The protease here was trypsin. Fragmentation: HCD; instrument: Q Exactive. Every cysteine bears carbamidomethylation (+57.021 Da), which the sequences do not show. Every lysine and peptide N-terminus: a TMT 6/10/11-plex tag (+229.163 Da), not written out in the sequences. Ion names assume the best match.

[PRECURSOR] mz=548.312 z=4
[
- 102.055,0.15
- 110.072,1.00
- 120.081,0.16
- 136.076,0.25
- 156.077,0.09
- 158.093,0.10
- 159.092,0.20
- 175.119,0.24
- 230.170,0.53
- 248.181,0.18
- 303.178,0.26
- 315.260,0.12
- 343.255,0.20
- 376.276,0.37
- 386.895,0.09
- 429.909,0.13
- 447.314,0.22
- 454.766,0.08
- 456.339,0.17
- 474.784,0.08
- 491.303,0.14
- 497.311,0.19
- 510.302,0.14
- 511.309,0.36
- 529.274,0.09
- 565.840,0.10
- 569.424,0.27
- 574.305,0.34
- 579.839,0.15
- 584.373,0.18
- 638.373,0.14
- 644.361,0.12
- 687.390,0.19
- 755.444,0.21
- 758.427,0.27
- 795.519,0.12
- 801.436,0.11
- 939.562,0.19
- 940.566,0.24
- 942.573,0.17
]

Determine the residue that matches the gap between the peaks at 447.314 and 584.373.
The peaks are 137.059 apart, matching histidine (H) with residue mass 137.059.

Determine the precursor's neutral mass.
First m/z − 1.00728, then × 4: 2189.219 Da.

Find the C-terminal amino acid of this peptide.
Lysine (K)

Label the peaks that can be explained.
376.276 → y1 +K
447.314 → y2 +A
584.373 → y3 +H
474.784 → y7^2
510.302 → y8^2 +A
574.305 → b3 +QTD
687.390 → b4 +I
758.427 → b5 +A
110.072 → imm. H
159.092 → imm. W
230.170 → tag ion

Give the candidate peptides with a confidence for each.
QTDIAINWAGGLHHAK
Probability: 99%

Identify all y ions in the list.
y1, y2, y3, y7 and y8.